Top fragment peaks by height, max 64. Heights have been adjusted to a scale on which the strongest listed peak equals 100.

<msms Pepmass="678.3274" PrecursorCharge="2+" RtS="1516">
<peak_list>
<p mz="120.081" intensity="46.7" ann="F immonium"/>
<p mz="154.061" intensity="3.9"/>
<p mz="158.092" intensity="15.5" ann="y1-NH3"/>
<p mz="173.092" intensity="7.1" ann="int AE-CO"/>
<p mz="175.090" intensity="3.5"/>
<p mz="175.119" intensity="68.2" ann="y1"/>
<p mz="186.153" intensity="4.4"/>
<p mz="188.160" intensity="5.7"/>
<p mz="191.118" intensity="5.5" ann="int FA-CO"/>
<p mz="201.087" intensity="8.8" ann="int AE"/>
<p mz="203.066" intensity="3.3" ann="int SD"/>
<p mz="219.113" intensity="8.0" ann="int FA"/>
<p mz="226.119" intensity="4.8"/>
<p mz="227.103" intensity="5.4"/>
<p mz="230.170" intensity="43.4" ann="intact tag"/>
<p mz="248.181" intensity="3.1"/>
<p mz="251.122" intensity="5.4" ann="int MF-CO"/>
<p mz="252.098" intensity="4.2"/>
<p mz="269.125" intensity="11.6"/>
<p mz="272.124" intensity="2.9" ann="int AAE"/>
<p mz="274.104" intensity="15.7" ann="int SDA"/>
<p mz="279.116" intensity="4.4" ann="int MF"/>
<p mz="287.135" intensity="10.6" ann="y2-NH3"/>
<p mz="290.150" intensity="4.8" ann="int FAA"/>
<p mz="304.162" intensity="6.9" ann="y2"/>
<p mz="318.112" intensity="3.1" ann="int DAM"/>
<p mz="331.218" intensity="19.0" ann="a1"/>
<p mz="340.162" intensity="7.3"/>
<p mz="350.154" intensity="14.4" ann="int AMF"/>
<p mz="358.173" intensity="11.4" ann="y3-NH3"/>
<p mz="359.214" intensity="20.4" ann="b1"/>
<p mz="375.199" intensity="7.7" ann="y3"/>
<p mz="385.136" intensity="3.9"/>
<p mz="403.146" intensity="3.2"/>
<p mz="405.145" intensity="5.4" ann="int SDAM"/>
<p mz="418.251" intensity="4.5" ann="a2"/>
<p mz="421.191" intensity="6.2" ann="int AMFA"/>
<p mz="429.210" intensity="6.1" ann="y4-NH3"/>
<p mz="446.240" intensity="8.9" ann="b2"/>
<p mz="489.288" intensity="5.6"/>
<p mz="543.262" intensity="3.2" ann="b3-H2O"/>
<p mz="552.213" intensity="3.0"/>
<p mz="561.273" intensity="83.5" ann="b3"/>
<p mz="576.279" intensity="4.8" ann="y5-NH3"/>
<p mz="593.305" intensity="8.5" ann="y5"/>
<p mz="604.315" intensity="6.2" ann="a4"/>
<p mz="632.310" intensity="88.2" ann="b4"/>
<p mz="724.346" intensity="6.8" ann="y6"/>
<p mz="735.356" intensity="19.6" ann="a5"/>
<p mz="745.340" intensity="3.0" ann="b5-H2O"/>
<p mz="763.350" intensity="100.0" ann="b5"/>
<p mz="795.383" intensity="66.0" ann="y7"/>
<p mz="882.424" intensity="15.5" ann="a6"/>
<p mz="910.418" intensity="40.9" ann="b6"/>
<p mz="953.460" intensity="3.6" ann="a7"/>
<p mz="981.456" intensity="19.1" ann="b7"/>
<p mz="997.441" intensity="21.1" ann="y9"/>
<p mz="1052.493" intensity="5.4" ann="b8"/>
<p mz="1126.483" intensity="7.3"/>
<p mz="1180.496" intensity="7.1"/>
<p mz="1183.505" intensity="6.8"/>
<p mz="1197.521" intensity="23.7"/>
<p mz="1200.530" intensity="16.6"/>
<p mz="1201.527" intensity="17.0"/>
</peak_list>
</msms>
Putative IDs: {"(tmt)-ESDAMFAAER": 0.99}
Mods: a TMT 6/10/11-plex tag on the N-terminus | Chemical formula: C54[13C]4H91N14[15N]O20S | Precursor error: +0.9 ppm | Intensity explained: 85% | Backbone bonds with an ion: 9 of 9 | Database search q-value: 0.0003 | From protein: Hepatocyte growth factor-regulated tyrosine kinase substrate (Hgs, Q9JJ50) | Protein positions: 147-156 | Taxon: Rattus norvegicus

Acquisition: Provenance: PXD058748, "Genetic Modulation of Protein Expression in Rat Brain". Sample origin: Rattus norvegicus. Digestion enzyme: trypsin. Fragmentation was carried out by HCD, with Orbitrap Fusion as the instrument.